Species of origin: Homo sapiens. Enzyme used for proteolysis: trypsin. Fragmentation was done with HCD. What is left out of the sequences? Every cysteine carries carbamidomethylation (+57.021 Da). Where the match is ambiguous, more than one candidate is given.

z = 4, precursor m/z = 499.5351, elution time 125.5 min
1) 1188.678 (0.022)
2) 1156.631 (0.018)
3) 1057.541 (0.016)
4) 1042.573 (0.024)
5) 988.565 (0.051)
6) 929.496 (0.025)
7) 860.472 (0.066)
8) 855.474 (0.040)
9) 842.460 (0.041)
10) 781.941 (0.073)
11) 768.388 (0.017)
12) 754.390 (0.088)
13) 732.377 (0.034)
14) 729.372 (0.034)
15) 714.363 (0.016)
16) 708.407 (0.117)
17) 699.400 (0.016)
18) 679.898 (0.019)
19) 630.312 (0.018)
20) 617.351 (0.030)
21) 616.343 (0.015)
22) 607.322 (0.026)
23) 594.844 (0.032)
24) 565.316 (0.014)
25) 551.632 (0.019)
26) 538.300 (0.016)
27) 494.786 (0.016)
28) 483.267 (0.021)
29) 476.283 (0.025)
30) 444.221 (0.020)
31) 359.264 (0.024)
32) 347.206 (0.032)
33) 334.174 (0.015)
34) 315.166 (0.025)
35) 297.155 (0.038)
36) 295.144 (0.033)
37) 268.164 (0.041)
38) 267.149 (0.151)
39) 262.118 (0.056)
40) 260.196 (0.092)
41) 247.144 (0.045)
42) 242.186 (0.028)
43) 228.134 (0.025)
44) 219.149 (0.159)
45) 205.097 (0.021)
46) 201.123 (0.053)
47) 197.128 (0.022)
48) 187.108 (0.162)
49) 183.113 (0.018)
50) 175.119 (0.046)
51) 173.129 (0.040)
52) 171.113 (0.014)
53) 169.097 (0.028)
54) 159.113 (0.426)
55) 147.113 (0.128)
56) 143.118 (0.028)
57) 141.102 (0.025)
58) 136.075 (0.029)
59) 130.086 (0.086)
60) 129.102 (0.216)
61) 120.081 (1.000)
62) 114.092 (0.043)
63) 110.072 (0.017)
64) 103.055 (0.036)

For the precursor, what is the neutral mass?
In daltons, 1994.111, from (m/z − 1.00728) × 4.

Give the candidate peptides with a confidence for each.
VSVFFGGLSIKKDEEVLK
Certainty: very strong
Alternative assignments: -

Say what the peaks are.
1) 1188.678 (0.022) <y10>
2) 1156.631 (0.018) <unknown>
3) 1057.541 (0.016) <unknown>
4) 1042.573 (0.024) <unknown>
5) 988.565 (0.051) <y8>
6) 929.496 (0.025) <unknown>
7) 860.472 (0.066) <y7>
8) 855.474 (0.040) <y15²⁺>
9) 842.460 (0.041) <y7-H2O>
10) 781.941 (0.073) <y14²⁺>
11) 768.388 (0.017) <unknown>
12) 754.390 (0.088) <unknown>
13) 732.377 (0.034) <y6>
14) 729.372 (0.034) <unknown>
15) 714.363 (0.016) <y6-H2O>
16) 708.407 (0.117) <y13²⁺>
17) 699.400 (0.016) <y13-H2O²⁺>
18) 679.898 (0.019) <y12²⁺>
19) 630.312 (0.018) <unknown>
20) 617.351 (0.030) <y5>
21) 616.343 (0.015) <unknown>
22) 607.322 (0.026) <unknown>
23) 594.844 (0.032) <y10²⁺>
24) 565.316 (0.014) <unknown>
25) 551.632 (0.019) <unknown>
26) 538.300 (0.016) <unknown>
27) 494.786 (0.016) <y8²⁺>
28) 483.267 (0.021) <unknown>
29) 476.283 (0.025) <unknown>
30) 444.221 (0.020) <unknown>
31) 359.264 (0.024) <y3>
32) 347.206 (0.032) <unknown>
33) 334.174 (0.015) <internal SVF>
34) 315.166 (0.025) <internal GGLS>
35) 297.155 (0.038) <unknown>
36) 295.144 (0.033) <internal FF>
37) 268.164 (0.041) <b3-H2O>
38) 267.149 (0.151) <internal FF-CO>
39) 262.118 (0.056) <internal FGG>
40) 260.196 (0.092) <y2>
41) 247.144 (0.045) <internal VF>
42) 242.186 (0.028) <y2-H2O>
43) 228.134 (0.025) <internal GGL>
44) 219.149 (0.159) <internal VF-CO>
45) 205.097 (0.021) <internal FG>
46) 201.123 (0.053) <internal LS>
47) 197.128 (0.022) <unknown>
48) 187.108 (0.162) <b2>
49) 183.113 (0.018) <internal LS-H2O>
50) 175.119 (0.046) <unknown>
51) 173.129 (0.040) <internal LS-CO>
52) 171.113 (0.014) <internal GL>
53) 169.097 (0.028) <b2-H2O>
54) 159.113 (0.426) <a2>
55) 147.113 (0.128) <y1>
56) 143.118 (0.028) <internal GL-CO>
57) 141.102 (0.025) <unknown>
58) 136.075 (0.029) <unknown>
59) 130.086 (0.086) <y1-NH3>
60) 129.102 (0.216) <y1-H2O>
61) 120.081 (1.000) <immonium F>
62) 114.092 (0.043) <unknown>
63) 110.072 (0.017) <unknown>
64) 103.055 (0.036) <unknown>

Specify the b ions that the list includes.
b2.

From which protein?
ATP-dependent RNA helicase DDX39A (DDX39A, O00148), residues 144 to 161.